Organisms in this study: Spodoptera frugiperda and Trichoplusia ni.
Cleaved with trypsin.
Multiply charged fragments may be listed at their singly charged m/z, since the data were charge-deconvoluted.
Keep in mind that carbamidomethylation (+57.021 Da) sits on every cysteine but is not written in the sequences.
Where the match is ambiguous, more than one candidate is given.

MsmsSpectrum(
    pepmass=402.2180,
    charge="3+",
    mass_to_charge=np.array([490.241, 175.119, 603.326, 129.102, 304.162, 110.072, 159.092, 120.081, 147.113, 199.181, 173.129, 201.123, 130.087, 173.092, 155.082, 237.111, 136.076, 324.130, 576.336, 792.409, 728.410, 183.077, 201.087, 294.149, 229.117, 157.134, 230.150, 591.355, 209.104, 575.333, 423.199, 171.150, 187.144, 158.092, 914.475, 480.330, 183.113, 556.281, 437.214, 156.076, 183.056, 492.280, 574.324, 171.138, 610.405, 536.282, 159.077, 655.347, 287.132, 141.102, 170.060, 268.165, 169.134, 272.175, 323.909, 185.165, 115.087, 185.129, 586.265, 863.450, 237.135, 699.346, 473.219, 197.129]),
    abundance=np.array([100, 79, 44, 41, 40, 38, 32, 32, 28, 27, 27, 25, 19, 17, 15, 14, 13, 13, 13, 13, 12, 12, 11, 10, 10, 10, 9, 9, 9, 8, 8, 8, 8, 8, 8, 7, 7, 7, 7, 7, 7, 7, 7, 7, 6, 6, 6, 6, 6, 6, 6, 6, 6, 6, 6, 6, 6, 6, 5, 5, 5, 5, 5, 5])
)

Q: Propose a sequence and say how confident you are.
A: LLDAHVYVM[Oxidation]K (high, 99%)

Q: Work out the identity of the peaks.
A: 110.072 -> imm H, 129.102 -> y(1)-H2O, 130.087 -> y(1)-NH3, 136.076 -> imm Y, 147.113 -> y(1), 199.181 -> a(2), 230.150 -> y(2)-CH4SO, 294.149 -> y(2), 492.280 -> y(4)-CH4SO, 556.281 -> y(4), 591.355 -> y(5)-CH4SO, 655.347 -> y(5), 728.410 -> y(6)-CH4SO, 792.409 -> y(6), 863.450 -> y(7), 914.475 -> y(8)-CH4SO